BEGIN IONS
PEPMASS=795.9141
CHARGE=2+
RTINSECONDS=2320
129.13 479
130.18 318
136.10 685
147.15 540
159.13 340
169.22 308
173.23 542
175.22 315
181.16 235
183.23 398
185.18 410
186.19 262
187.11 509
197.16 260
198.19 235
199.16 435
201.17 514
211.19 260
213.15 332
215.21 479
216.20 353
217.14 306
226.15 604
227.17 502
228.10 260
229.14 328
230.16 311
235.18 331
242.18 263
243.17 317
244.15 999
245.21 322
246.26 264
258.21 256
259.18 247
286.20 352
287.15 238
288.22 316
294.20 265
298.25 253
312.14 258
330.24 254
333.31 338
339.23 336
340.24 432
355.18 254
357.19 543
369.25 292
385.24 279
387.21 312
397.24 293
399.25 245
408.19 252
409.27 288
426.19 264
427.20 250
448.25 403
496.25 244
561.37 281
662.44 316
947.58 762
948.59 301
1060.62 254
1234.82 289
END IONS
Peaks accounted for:
244.15  b2+
947.58  y9+
226.15  b2-H2O+
357.19  b3+
147.15  y1+
129.13  y1-H2O+
340.24  b3-NH3+
448.25  y4+
333.31  y3+
339.23  b3-H2O+
662.44  y6+
948.59  y9+ iso1
1234.82  y12+
561.37  y5+
426.19  b4-H2O+
246.26  y2+
1060.62  y10+
Sequence: QDLSSIGDITIDSVK
Posterior probability: 99%
PTMs: none | Error: -0.7 ppm | Bond coverage: 10 of 14 | Precursor neutral mass: 1589.814 Da | Order not fixed by the main ion series: Q1-D2, G7-I9

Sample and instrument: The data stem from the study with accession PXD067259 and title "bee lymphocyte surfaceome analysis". Source species: Apis mellifera. Recorded for this sample: material: hemocytes; extract: cell-surface tryptic shaving peptides. Proteins were subjected to digestion with trypsin. Data were collected with HCD fragmentation on Orbitrap Exploris 240. MS2 resolution: low (0.5 m/z tolerance).